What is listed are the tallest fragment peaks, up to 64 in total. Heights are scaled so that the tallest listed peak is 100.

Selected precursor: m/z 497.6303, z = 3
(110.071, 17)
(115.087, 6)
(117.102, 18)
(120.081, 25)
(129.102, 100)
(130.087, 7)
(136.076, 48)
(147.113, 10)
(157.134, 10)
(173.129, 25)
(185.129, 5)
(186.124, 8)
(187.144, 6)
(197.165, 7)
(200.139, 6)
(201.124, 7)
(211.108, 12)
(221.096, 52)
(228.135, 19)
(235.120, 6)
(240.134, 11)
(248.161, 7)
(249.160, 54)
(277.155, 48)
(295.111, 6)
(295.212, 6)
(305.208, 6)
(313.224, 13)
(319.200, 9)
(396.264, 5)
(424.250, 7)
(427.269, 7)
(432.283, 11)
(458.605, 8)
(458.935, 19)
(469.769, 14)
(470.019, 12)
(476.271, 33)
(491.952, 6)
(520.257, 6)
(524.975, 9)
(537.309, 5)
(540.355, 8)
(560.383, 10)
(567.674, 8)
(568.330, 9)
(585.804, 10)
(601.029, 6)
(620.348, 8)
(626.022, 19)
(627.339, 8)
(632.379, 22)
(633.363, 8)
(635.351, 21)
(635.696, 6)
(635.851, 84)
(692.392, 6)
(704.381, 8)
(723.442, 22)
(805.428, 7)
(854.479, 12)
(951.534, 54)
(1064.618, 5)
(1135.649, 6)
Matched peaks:
ion	m/z
y1	147.113
y2	248.161
y3	319.200
y4	432.283
y5	560.383
y6	723.442
y7	854.479
y8	951.534
y8(2+)	476.271
y9	1064.618
y10	1135.649
y10(2+)	568.330
y11(2+)	632.379
b2	228.135
b4	427.269
b5	540.355
y1-18	129.102
y1-17	130.087
b2-17	211.108
a2	200.139
precursor-17(3+)	491.952
KAI internal	313.224
PMYK internal	520.257
PMYKIA internal	704.381
Imm-Y	136.076
Interpretation: VQKAIPMYKIATK
Estimated probability: 0.99
PTMs: none
Theoretical neutral mass: 1489.8691 Da
Mass error: +0.0 ppm
Explained intensity: 43%
Backbone bonds with an ion: 11 of 12
Order not fixed by the main ion series: V1-Q2

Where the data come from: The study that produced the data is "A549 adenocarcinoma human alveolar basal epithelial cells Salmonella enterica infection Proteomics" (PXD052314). Species listed for the study: Escherichia coli and Homo sapiens. The study asks whether proteasome-derived peptides act as antimicrobial defense peptides and how proteasome composition changes during bacterial infection. A549 lung epithelial cells were infected with Salmonella enterica for 1 or 4 hours in triplicate and analysed by whole-cell shotgun proteomics, peptidomics of proteasome-derived peptides (MAPP) and proteasome pull-down proteomics. Recorded for this sample: strain: A549; material: cells. The workflow contained no protease digestion step. Fragmentation: HCD; instrument: Orbitrap Exploris 480.